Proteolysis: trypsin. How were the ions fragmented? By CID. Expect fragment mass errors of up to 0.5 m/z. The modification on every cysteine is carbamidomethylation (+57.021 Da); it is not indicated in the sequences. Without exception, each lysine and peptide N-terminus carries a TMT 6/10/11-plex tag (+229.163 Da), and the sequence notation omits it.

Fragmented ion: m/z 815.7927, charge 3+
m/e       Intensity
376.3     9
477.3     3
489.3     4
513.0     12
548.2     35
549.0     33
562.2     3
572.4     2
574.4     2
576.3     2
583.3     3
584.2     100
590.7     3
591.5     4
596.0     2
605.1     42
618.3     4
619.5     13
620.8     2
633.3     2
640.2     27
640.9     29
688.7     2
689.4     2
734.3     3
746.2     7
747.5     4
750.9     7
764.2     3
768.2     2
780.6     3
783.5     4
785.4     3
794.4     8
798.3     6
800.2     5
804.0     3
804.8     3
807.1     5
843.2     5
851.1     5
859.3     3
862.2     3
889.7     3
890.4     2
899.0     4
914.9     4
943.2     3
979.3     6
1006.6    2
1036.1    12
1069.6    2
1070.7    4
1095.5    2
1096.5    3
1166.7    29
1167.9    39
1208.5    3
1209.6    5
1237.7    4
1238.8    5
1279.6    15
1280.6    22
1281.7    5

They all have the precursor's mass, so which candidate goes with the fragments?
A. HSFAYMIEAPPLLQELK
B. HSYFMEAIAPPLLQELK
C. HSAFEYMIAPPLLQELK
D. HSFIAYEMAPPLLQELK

Option B, HSYFMEAIAPPLLQELK. Series b and y, matched ions: 18 for A, 22 for B, 20 for C and 19 for D.

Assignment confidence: 0.99
Ion assignments: 376.3 y1, 489.3 y2, 618.3 y3, 1069.6 y7, 1166.7 y8, 584.2 y8^2, 1237.7 y9, 619.5 y9^2, 764.2 b4, 513.0 b6^2, 1095.5 b7, 548.2 b7^2, 1208.5 b8, 605.1 b8^2, 1279.6 b9, 640.2 b9^2, 794.4 b12^2